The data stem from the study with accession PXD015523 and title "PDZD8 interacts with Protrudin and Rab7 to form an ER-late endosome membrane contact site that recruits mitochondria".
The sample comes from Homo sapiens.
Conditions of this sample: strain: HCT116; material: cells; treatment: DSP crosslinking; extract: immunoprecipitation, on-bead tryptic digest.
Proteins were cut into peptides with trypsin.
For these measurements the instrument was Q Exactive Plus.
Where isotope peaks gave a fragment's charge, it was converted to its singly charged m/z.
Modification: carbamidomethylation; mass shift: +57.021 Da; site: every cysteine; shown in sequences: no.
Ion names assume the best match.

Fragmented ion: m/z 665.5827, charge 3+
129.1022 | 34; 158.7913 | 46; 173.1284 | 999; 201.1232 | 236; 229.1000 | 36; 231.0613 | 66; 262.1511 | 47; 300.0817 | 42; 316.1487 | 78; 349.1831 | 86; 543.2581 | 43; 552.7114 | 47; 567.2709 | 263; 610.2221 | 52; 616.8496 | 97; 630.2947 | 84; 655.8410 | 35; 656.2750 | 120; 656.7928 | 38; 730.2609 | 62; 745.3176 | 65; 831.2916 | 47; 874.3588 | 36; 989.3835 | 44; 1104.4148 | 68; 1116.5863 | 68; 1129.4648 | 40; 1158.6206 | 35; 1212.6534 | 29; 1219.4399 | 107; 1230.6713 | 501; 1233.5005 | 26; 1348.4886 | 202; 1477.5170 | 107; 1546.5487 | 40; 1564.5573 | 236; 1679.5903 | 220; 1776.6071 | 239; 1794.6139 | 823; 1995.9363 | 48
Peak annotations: y2 +SR at 262.1511, y3 +S at 349.1831, y5 +GH at 543.2581, y6 +S at 630.2947, y7 +D at 745.3176, y8 +E at 874.3588, y9 +D at 989.3835, y10 +D at 1104.4148, y10^2 at 552.7114, y11 +D at 1219.4399, y11^2 at 610.2221, y12 +E at 1348.4886, y13 +E at 1477.5170, y14 +S at 1564.5573, y15 +D at 1679.5903, y16 +D at 1794.6139, b2 +SL at 201.1232, b3 +D at 316.1487, y13-18^2 at 730.2609, y14-18 at 1546.5487, y15-18^2 at 831.2916, y16-18 at 1776.6071, a2 at 173.1284, int. DD at 231.0613
Candidate: SLDDSEEDDDEDSGHSSR
Estimated probability: 0.99
Modifications: none | Elemental formula: C74H111N23O42 | Share of listed intensity explained: 73% | Cleavages seen: 14 of 17 | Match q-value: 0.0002 | Protein: Polycystin-2 (PKD2, Q13563) | Location: 808-825 | Measured neutral mass: 1993.726 Da